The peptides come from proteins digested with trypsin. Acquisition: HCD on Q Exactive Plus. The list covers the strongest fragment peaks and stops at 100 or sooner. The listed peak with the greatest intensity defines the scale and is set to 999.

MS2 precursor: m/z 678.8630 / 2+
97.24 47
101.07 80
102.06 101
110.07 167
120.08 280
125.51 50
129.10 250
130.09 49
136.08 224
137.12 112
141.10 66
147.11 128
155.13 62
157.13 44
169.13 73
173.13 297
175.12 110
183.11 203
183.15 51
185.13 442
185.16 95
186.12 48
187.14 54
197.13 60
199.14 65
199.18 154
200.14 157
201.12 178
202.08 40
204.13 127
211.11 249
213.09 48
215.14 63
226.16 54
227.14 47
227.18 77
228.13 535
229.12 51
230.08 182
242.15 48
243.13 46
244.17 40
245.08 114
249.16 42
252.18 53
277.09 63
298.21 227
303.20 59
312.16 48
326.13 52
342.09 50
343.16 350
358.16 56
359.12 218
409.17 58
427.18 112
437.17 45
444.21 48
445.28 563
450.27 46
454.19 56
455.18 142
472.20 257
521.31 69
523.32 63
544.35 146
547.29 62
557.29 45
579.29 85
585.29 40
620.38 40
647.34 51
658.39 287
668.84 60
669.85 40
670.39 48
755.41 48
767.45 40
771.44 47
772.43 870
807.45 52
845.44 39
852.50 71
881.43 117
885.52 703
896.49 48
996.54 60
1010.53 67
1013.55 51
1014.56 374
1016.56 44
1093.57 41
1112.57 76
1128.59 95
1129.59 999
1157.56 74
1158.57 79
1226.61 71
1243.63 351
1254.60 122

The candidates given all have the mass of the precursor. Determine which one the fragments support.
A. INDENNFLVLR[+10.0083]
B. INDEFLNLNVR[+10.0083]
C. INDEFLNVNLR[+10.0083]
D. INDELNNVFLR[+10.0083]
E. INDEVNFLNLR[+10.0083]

(D)
b and y ions matched in the spectrum: 9 for A, 8 for B, 9 for C, 14 for D and 9 for E.

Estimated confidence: 0.99
Annotation: {"imm E": 102.06, "imm F": 120.08, "y1": 185.13, "a2": 200.14, "ND-CO internal": 202.08, "b2-NH3": 211.11, "EL-CO internal": 215.14, "b2": 228.13, "ND internal": 230.08, "EL internal": 243.13, "DE internal": 245.08, "y2": 298.21, "b3-NH3": 326.13, "b3": 343.16, "DEL internal": 358.16, "NDE internal": 359.12, "a4": 444.21, "y3": 445.28, "b4-H2O": 454.19, "b4-NH3": 455.18, "b4": 472.20, "y4": 544.35, "a5": 557.29, "b5": 585.29, "y5": 658.39, "p-H2O++": 669.85, "y6-NH3": 755.41, "y6": 772.43, "y7": 885.52, "y8-H2O": 996.54, "y8": 1014.56, "y9-NH3": 1112.57, "y9": 1129.59, "y10-NH3": 1226.61, "y10": 1243.63}